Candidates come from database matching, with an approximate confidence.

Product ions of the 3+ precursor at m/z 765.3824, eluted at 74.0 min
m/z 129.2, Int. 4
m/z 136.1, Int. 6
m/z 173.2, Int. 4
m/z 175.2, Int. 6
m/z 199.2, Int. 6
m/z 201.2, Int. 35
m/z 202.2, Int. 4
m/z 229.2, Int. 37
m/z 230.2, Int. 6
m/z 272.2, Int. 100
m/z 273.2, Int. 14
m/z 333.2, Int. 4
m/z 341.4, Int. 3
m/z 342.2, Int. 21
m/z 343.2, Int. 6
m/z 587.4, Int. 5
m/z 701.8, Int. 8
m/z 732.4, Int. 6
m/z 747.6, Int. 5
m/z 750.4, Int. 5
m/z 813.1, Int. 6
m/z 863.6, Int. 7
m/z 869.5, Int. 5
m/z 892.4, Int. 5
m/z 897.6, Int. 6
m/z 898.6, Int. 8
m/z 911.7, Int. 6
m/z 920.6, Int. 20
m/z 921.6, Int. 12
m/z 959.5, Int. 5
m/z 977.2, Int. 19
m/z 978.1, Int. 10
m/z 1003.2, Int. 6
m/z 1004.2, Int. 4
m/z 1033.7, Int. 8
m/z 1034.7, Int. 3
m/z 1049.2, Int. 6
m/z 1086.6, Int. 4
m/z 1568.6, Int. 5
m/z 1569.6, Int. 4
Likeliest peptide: DLLLNTMSQEEKAAYLSDPR, probability 0.99
Error: -0.3 ppm; Matched intensity: 70%; Bonds covered: 11 of 19; From protein: DNA-dependent protein kinase catalytic subunit (PRKDC, P78527); Species: Homo sapiens; Precursor neutral mass: 2293.125 Da
Matched peaks: y2 272.2; b2 229.2; a2 201.2; b3 342.2; y16^2 920.6; y17^2 977.2; y18^2 1033.7; b12^2 701.8; y15^2 863.6; imm(Y) 136.1; y14^2 813.1; y1 175.2; y6-H2O 732.4; b18-H2O^2 1003.2; y5 587.4; y8 892.4; y6 750.4; y13^2 747.6

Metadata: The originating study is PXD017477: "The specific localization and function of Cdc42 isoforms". The sample was sourced from Homo sapiens. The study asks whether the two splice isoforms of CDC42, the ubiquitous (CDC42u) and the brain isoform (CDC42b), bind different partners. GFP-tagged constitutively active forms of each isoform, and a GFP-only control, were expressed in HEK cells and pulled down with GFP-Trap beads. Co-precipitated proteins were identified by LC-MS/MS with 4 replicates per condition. Conditions of this sample: strain: HEK; material: cell lysate; extract: GFP-Trap immunoprecipitation, on-bead trypsin/LysC digest; time: 2 days after transfection. Proteolysis was carried out with trypsin. The measurements used Orbitrap Fusion as the mass spectrometer and HCD for fragmentation. Low-resolution MS/MS; allow 0.5 m/z on fragment masses.